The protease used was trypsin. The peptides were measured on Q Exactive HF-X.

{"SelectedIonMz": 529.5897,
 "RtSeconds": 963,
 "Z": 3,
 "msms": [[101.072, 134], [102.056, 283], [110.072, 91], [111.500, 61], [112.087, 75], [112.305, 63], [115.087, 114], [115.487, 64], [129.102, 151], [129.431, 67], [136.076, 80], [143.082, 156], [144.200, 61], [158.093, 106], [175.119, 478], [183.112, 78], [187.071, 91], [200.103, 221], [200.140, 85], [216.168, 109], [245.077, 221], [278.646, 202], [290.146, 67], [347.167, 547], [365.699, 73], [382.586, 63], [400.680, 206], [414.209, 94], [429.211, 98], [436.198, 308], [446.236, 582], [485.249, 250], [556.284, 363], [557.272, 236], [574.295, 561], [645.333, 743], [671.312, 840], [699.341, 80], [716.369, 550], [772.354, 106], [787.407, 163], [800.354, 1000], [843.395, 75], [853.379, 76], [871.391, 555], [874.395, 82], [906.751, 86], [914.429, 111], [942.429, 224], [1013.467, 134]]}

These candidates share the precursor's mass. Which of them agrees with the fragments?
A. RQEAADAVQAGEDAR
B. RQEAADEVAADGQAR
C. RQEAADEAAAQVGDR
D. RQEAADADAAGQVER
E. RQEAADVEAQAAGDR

C (RQEAADEAAAQVGDR).

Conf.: 99%
Fragment matches: 175.119 = y1+ +R; 290.146 = y2+ +D; 347.167 = y3+ +G; 446.236 = y4+ +V; 574.295 = y5+ +Q; 645.333 = y6+ +A; 716.369 = y7+ +A; 787.407 = y8+ +A; 414.209 = b3+ +RQE; 485.249 = b4+ +A; 556.284 = b5+ +A; 278.646 = b5++; 671.312 = b6+ +D; 800.354 = b7+ +E; 400.680 = b7++; 871.391 = b8+ +A; 436.198 = b8++; 942.429 = b9+ +A; 1013.467 = b10+ +A; 158.093 = y1-NH3+; 429.211 = y4-NH3+; 557.272 = y5-NH3+; 699.341 = y7-NH3+; 853.379 = b8-H2O+; 772.354 = a7+; 843.395 = a8+; 914.429 = a9+; 115.087 = internal-AA-CO; 143.082 = internal-AA; 187.071 = internal-AD; 200.103 = internal-AQ; 245.077 = internal-DE; 101.072 = immonium Q; 102.056 = immonium E; 112.087 = immonium R-NH3